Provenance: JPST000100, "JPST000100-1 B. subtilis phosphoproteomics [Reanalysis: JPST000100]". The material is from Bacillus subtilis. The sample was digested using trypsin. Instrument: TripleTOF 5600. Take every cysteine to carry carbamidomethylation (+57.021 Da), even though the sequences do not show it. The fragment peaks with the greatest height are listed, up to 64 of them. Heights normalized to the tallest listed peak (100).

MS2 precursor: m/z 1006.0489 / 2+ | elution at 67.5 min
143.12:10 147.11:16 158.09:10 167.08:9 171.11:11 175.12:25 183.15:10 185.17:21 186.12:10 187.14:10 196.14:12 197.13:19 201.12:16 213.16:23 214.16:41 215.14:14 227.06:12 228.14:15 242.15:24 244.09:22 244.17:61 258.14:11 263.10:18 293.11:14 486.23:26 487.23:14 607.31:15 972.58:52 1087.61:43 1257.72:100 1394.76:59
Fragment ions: y_1 +R (175.12), y_9 (972.58), y_10 +D (1087.61), y_12 +GL (1257.72), b_2 +QI (242.15), y_1-17 (158.09), b_4-18 (486.23), a_2 (214.16), int(GL-28) (143.12), int(GL) (171.11), int(SI) (201.12), int(FD) (263.10)
Top candidate: QIFDIHGLDTQIIAASIR - probable, 90%
Share of listed intensity explained: 51% | Cleavages seen: 5 of 17 | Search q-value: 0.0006 | Protein: Transaldolase (tal, P19669) | Location: 150-167 | Precursor neutral mass: 2010.083 Da